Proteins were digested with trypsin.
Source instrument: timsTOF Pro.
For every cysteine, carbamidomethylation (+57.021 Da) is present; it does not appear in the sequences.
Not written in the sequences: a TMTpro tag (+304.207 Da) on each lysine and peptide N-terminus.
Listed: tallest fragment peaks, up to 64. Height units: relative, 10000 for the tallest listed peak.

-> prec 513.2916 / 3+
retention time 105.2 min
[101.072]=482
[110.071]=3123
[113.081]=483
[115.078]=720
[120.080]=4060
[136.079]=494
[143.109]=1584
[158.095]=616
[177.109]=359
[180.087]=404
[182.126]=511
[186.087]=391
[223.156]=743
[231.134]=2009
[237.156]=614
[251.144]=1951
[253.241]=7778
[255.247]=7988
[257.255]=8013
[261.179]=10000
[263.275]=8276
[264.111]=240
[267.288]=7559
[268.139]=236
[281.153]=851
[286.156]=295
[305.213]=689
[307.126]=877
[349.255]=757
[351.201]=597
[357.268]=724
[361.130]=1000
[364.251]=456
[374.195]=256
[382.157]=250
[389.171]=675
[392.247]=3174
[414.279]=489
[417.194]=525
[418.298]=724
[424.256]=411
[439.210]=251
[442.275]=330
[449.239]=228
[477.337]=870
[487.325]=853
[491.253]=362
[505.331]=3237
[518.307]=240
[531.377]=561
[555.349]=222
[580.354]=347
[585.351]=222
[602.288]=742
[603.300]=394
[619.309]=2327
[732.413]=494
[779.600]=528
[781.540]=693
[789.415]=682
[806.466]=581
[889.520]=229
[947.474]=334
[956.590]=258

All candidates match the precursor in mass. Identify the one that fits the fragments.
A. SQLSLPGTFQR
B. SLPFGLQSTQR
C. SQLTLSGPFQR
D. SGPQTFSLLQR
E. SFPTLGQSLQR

Chosen: B (SLPFGLQSTQR).

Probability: 99%
Annotated peaks:
* 491.253 = y4
* 619.309 = y5 +Q
* 789.415 = y7 +GL
* 392.247 = b1 +S
* 505.331 = b2 +L
* 806.466 = b5 +PFG
* 158.095 = y1-NH3
* 602.288 = y5-NH3
* 487.325 = b2-H2O
* 364.251 = a1
* 477.337 = a2
* 120.080 = immonium F
* 305.213 = whole tag